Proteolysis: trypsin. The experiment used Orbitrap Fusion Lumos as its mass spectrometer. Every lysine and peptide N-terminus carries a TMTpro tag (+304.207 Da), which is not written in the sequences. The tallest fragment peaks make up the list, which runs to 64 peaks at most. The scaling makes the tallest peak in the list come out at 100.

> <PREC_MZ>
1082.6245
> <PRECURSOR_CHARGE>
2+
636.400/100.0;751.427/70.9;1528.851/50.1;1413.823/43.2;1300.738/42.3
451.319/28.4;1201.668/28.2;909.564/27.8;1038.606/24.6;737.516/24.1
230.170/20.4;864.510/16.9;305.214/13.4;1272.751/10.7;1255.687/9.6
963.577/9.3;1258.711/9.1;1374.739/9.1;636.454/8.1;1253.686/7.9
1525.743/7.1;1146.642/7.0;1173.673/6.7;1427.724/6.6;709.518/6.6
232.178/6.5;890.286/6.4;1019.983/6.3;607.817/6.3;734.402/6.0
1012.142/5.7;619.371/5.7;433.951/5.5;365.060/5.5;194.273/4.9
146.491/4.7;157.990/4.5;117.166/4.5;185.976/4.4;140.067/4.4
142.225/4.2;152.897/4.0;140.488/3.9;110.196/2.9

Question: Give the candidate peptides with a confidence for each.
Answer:
1. KGDEYVIN(deam)GQK, probability 99%

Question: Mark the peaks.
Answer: tag ion 305.214 | y1 451.319 | y3-NH3 619.371 | y3 636.400 | a1 709.518 | y4-NH3 734.402 | b1 737.516 | y4 751.427 | y5 864.510 | b3 909.564 | y6 963.577 | b4 1038.606 | a5 1173.673 | b5 1201.668 | y8 1255.687 | a6 1272.751 | b6 1300.738 | b7 1413.823 | y10 1427.724 | b8 1528.851

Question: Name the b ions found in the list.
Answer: b1, b3, b4, b5, b6, b7 and b8.

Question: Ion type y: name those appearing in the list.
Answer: y1, y3, y4, y5, y6, y8 and y10.

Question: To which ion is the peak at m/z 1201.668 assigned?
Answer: m/z 1201.668 is identified as b5, representing the first 5 residues (KGDEY), charge 1+.